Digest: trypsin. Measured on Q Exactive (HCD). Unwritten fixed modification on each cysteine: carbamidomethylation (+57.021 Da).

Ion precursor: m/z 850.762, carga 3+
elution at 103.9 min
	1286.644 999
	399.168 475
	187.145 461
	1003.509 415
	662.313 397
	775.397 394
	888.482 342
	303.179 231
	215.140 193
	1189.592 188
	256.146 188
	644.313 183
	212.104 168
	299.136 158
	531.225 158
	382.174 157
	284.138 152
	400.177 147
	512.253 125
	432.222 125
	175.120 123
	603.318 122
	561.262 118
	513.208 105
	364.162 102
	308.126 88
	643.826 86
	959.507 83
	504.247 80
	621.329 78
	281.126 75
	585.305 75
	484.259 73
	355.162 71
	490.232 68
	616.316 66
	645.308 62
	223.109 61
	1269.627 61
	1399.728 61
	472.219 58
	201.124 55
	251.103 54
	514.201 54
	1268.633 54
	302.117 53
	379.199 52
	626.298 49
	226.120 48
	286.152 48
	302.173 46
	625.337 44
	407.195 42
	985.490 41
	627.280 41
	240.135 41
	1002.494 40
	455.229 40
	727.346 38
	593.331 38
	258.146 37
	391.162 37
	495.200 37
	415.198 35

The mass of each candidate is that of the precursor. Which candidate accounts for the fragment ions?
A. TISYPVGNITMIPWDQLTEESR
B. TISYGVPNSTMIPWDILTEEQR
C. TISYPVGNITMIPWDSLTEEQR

B, namely TISYGVPNSTMIPWDILTEEQR. Matches among the b and y ions: 3 for A, 15 for B and 8 for C.

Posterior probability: 99%
Identified fragments: 175.12 = y(1), 303.18 = y(2), 432.22 = y(3), 561.26 = y(4), 662.31 = y(5), 775.40 = y(6), 888.48 = y(7), 1003.51 = y(8), 1189.59 = y(9), 1286.64 = y(10), 643.83 = y(10)++, 1399.73 = y(11), 215.14 = b(2), 302.17 = b(3), 621.33 = b(6), 286.15 = y(2)-NH3, 415.20 = y(3)-NH3, 379.20 = y(6)-H2O++, 985.49 = y(8)-H2O, 1268.63 = y(10)-H2O, 1269.63 = y(10)-NH3, 504.25 = b(5)-H2O, 603.32 = b(6)-H2O, 1002.49 = b(10)-H2O, 187.15 = a(2), 593.33 = a(6), 201.12 = int. IS, 212.10 = int. PN, 223.11 = int. SY-CO, 251.10 = int. SY, 256.15 = int. PW-CO, 281.13 = int. PNS-H2O, 284.14 = int. PW, 299.14 = int. PNS, 302.12 = int. WD, 308.13 = int. SYG, 399.17 = int. PWD, 407.20 = int. SYGV, 512.25 = int. IPWD, 531.23 = int. PNSTM, 625.34 = int. PWDIL, 644.31 = int. PNSTMI